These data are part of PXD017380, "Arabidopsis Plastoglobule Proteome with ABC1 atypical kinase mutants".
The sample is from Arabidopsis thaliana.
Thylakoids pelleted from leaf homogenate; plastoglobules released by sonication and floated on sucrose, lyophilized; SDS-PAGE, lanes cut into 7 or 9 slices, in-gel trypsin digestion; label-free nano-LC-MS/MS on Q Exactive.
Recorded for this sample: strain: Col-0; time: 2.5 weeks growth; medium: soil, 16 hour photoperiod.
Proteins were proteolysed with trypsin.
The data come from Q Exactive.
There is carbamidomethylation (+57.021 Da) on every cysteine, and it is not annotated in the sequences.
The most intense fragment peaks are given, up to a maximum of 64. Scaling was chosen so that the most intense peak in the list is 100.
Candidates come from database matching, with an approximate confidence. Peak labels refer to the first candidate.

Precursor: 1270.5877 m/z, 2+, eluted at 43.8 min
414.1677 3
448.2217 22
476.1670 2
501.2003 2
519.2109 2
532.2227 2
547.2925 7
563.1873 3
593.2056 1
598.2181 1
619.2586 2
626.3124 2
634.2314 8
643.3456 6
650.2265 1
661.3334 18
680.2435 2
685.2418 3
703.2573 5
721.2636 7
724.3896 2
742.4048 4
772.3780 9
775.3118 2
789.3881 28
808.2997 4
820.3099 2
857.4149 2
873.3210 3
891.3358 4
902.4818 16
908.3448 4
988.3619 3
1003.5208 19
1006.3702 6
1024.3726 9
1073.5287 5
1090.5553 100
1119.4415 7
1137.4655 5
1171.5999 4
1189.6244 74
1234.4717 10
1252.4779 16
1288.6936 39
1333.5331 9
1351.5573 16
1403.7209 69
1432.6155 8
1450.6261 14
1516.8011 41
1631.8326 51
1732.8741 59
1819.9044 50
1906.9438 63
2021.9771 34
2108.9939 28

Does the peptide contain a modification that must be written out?
None to report.

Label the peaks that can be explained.
mz,ion
448.2217,y3 +WDK
547.2925,y4 +V
661.3334,y5 +N
789.3881,y6 +Q
902.4818,y7 +I
1003.5208,y8 +T
1090.5553,y9 +S
1189.6244,y10 +V
1288.6936,y11 +V
1403.7209,y12 +D
1516.8011,y13 +L
1631.8326,y14 +D
1732.8741,y15 +T
1819.9044,y16 +S
1906.9438,y17 +S
2021.9771,y18 +D
2108.9939,y19 +S
519.2109,b6
634.2314,b7 +D
721.2636,b8 +S
808.2997,b9 +S
1024.3726,b11 +TD
1137.4655,b12 +L
1252.4779,b13 +D
1351.5573,b14 +V
1450.6261,b15 +V
1073.5287,y9-NH3
1171.5999,y10-H2O
414.1677,b5-H2O
501.2003,b6-H2O
703.2573,b8-H2O
891.3358,b10-H2O
1006.3702,b11-H2O
1119.4415,b12-H2O
1234.4717,b13-H2O
1333.5331,b14-H2O
1432.6155,b15-H2O

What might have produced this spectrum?
ASGESSDSSTDLDVVSTIQNVWDK
Assignment confidence: confident

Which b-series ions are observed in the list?
b6, b7, b8, b9, b11, b12, b13, b14 and b15.

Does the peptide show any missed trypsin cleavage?
The peptide contains none.